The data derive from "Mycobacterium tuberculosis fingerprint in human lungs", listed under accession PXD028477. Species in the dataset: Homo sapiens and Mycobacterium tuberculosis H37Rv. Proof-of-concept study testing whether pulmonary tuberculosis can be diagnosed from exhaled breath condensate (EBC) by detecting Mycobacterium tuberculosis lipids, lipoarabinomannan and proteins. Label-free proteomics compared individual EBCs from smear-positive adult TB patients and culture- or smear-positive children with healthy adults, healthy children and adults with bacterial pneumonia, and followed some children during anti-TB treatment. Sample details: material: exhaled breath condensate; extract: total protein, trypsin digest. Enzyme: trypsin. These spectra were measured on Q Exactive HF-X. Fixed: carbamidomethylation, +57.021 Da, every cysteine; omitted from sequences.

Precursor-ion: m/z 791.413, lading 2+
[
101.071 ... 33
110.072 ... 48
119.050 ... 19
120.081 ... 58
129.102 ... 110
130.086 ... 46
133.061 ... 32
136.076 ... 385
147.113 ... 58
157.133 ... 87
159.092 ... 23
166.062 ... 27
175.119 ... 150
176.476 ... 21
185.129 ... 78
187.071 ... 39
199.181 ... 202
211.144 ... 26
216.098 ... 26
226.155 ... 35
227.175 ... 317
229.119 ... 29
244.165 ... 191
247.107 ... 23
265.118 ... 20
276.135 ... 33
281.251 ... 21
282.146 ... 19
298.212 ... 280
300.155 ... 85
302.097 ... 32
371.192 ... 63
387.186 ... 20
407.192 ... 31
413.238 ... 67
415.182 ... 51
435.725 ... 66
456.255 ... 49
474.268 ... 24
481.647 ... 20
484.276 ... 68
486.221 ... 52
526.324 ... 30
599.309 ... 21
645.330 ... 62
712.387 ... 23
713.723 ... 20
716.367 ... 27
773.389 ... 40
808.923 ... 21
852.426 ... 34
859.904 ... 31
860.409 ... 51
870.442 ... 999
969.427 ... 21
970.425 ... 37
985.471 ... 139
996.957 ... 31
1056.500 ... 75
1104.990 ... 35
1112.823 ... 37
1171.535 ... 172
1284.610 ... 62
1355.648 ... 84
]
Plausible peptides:
* ILALDADPGAGNLADR	near certain, 99%
Mods: none
Calculated monoisotopic mass: 1580.8158 Da
Bonds covered: 11 of 15
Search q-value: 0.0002
Organism: Mycobacterium tuberculosis
Measured neutral mass: 1580.811 Da
Residues whose order the peaks leave open: G11-N12, L13-D15
Fragment assignments: 157.133 is internal LA-CO | 175.119 is y1 | 185.129 is internal LA | 187.071 is internal DA | 199.181 is a2 | 227.175 is b2 | 229.119 is internal LD | 298.212 is b3 | 300.155 is internal ALD | 302.097 is internal DAD | 371.192 is internal ALDA | 413.238 is internal LALD | 415.182 is internal LDAD | 435.725 is y9++ | 456.255 is y4-H2O | 474.268 is y4 | 526.324 is b5 | 645.330 is y6 | 712.387 is b7 | 716.367 is y7 | 773.389 is y8 | 852.426 is y9-H2O | 870.442 is y9 | 985.471 is y10 | 1056.500 is y11 | 1171.535 is y12 | 1284.610 is y13 | 1355.648 is y14